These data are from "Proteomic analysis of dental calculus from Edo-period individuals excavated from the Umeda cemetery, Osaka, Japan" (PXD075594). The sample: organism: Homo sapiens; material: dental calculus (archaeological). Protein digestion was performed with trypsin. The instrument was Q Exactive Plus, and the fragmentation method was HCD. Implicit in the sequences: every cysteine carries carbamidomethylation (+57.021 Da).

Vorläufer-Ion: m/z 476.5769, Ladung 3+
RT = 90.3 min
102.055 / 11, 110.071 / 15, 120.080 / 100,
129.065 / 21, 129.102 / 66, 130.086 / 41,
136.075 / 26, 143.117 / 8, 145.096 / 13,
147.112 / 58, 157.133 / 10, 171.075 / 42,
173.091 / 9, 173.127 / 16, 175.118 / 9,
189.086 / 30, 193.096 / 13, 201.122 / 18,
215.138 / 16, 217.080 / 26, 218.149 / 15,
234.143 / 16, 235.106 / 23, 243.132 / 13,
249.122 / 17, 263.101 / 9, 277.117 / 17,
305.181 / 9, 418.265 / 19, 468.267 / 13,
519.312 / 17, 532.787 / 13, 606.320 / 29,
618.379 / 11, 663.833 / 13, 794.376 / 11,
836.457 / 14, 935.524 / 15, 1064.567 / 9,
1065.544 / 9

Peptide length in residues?
It has 12 residues.

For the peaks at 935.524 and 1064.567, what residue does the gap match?
Difference 129.043, in line with glutamate (E) (residue mass 129.043).

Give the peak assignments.
147.112 -> y1 +K, 218.149 -> y2 +A, 305.181 -> y3 +S, 418.265 -> y4 +L, 836.457 -> y7 +FRD, 935.524 -> y8 +V, 468.267 -> y8^2, 1064.567 -> y9 +E, 532.787 -> y9^2, 606.320 -> y10^2 +F, 663.833 -> y11^2 +D, 217.080 -> b2 +TD, 129.102 -> y1-18, 130.086 -> y1-17, 201.122 -> y2-17, 189.086 -> a2, 235.106 -> int. DF-28, 249.122 -> int. FE-28, 263.101 -> int. DF, 277.117 -> int. FE, 102.055 -> immonium E, 120.080 -> immonium F

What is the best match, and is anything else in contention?
TDFEVFRDLSAK
Certainty: 0.99
Next best: nothing close

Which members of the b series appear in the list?
b2.

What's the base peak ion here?
The ion immonium F gives the peak at m/z 120.080; it corresponds to the immonium ion of phenylalanine.

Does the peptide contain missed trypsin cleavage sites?
Missed sites: 1, after R7.

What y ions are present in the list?
y1, y2, y3, y4, y7, y8, y9, y10 and y11.